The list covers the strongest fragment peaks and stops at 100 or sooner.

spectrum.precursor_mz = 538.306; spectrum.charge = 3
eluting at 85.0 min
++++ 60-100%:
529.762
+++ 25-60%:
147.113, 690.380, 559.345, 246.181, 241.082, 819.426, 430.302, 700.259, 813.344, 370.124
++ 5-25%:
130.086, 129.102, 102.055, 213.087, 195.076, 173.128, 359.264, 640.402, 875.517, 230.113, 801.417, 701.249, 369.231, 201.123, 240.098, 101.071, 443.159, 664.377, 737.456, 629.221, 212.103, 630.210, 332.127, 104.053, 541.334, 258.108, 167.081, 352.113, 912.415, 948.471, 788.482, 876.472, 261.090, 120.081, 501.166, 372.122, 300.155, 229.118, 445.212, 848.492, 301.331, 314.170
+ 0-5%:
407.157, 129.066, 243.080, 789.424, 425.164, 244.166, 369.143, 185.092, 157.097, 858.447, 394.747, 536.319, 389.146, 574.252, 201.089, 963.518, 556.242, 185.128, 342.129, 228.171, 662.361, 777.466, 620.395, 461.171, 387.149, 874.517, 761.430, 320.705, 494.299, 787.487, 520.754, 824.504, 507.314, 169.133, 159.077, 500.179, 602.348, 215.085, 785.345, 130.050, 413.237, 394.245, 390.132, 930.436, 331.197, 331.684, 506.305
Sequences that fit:
1. DALRSFVSPPVLSPK [0.99]
PTMs: none
Calculated mass: 1611.8984 Da
Bonds covered: 7 of 14
Source protein: N-alpha-acetyltransferase 35, NatC auxiliary subunit (Naa35, Q6PHQ8)
Location: 394-408
Taxon: Mus musculus
Neutral mass: 1611.896 Da
Order not fixed by the main ion series: D1-L3, R4-V7, P10-L12
Assigned peaks:
| m/z | ion |
|---|---|
| 147.113 | y1 |
| 244.166 | y2 |
| 331.197 | y3 |
| 640.402 | y6 |
| 320.705 | y6++ |
| 737.456 | y7 |
| 369.231 | y7++ |
| 300.155 | b3 |
| 789.424 | b7 |
| 129.102 | y1-H2O |
| 130.086 | y1-NH3 |
| 314.170 | y3-NH3 |
| 157.097 | y3-H2O++ |
| 858.447 | b8-H2O |
| 159.077 | a2 |
| 761.430 | a7 |
| 120.081 | F immonium |

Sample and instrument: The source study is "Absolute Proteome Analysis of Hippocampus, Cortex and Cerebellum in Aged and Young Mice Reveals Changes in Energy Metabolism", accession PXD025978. Sample organism: Mus musculus. Sample details: strain: C57BL/10J; extract: SDS lysate, MED FASP LysC and trypsin digest. The proteins were cleaved with trypsin. Mass spectrometer: Q Exactive HF. Fragmentation method: HCD.